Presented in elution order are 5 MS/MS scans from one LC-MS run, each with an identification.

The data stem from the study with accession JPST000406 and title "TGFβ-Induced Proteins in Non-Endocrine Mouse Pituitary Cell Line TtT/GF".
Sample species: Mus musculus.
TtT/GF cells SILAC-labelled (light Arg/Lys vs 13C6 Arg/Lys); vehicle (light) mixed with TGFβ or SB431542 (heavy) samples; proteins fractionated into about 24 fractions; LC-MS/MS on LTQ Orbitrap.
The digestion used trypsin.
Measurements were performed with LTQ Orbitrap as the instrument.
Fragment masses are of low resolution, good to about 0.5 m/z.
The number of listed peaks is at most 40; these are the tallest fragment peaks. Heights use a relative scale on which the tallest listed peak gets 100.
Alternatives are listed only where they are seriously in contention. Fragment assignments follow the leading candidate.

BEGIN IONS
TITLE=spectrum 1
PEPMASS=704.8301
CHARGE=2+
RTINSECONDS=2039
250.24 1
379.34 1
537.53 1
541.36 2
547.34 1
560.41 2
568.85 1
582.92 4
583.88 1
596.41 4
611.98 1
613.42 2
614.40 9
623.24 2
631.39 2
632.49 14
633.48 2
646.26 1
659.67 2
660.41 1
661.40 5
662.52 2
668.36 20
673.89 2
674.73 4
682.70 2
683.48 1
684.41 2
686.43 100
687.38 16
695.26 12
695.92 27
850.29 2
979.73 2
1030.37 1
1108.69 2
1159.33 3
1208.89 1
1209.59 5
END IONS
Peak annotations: 695.92 (precursor-18^2+), 1209.59 (y10), 596.41 (y10-18^2+), 1159.33 (b10), 1108.69 (y9), 379.34 (y3)
Sequence: AQTEEDDLQEPK(+6)
ID confidence: 90%
Modified residues: a heavy SILAC label on K12
Theoretical neutral mass: 1407.6461 Da
Species: Mus musculus

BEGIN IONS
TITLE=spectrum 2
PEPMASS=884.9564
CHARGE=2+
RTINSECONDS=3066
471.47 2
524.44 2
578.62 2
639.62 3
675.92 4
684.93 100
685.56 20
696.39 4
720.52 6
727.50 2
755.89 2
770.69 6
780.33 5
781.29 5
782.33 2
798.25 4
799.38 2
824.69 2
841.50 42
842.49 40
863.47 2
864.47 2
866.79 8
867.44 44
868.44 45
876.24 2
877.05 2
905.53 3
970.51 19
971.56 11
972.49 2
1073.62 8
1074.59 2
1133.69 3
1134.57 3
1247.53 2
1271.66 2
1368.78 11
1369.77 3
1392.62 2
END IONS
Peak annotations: 684.93 (y13^2+), 1368.78 (y13), 1073.62 (y10), 720.52 (y14^2+), 696.39 (b7), 675.92 (y13-18^2+), 1369.77 (y13 isotope), 905.53 (y8), 1074.59 (y10 isotope), 1271.66 (y12), 755.89 (y15^2+)
Sequence: EEAAPPTPAPDDLAQLK(+6)
ID confidence: 90%
Modified residues: a heavy SILAC label on K17
Theoretical neutral mass: 1767.8986 Da
Species: Mus musculus

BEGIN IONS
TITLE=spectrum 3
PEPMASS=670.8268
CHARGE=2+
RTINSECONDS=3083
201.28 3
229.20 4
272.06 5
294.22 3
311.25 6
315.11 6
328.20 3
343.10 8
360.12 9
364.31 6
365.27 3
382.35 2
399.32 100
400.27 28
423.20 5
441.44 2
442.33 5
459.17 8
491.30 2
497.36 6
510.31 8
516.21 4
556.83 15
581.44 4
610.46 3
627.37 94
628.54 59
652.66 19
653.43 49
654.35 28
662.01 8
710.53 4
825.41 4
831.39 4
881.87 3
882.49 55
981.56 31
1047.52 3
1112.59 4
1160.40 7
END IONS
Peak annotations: 882.49 (y8), 981.56 (y9), 556.83 (y10^2+), 360.12 (b3), 459.17 (b4), 662.01 (precursor-18^2+), 510.31 (y4), 1160.40 (b11), 423.20 (y3), 825.41 (y7), 710.53 (y6), 1112.59 (y10), 229.20 (b2), 831.39 (b8), 581.44 (y5), 516.21 (b5), 1047.52 (b10), 294.22 (y2), 201.28 (a2), 491.30 (y9^2+)
Sequence: DLMVGDEASELR(+6)
ID confidence: 99%
Modified residues: a heavy SILAC label on R12
Theoretical neutral mass: 1339.6385 Da

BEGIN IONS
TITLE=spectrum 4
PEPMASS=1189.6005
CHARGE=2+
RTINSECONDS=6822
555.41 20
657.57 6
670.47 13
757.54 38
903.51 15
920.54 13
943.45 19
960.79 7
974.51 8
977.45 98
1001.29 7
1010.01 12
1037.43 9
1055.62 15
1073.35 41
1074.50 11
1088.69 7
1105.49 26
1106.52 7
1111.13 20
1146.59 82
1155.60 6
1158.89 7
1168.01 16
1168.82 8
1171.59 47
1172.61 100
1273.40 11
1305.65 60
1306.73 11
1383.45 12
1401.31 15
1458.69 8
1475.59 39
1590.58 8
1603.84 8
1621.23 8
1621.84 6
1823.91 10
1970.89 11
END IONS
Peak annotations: 977.45 (y8), 1305.65 (y11), 1073.35 (b10), 1475.59 (y13), 757.54 (y6), 1105.49 (y9), 555.41 (y4), 943.45 (b9-17), 1055.62 (b10-18), 903.51 (b8), 670.47 (y5), 920.54 (y7), 1010.01 (y18^2+), 1273.40 (b12), 1970.89 (b18), 1074.50 (b10 isotope), 1306.73 (y11 isotope), 1823.91 (b17), 1603.84 (b15-18), 1590.58 (y14), 1106.52 (y9 isotope), 1088.69 (y9-17), 1621.84 (b15)
Sequence: FLVLDEADGLLSQGYSDFINR(+6)
ID confidence: 99%
Modified residues: a heavy SILAC label on R21
Theoretical neutral mass: 2377.1897 Da
Species: Mus musculus

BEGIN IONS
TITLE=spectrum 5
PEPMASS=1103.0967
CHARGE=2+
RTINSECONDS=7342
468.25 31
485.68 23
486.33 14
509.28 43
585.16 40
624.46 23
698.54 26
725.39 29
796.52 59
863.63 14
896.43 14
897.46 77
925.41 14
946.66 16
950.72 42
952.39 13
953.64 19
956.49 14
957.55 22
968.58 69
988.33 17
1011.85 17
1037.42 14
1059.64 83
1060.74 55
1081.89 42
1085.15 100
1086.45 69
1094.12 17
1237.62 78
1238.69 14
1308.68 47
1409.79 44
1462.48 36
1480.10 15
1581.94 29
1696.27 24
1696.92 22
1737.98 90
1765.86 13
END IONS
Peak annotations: 1737.98 (y16), 1237.62 (b12), 897.46 (y8), 968.58 (y9), 796.52 (y7), 1308.68 (b13), 1409.79 (b14), 509.28 (y4), 468.25 (b5), 725.39 (y6), 1581.94 (b16), 624.46 (y5), 1696.92 (b17), 1094.12 (precursor-18^2+), 896.43 (b9), 1238.69 (b12 isotope), 1765.86 (b18-18)
Sequence: DPAALPALFDLLATATDSQIR(+6)
ID confidence: 99%
Modified residues: a heavy SILAC label on R21
Theoretical neutral mass: 2204.1784 Da
Species: Mus musculus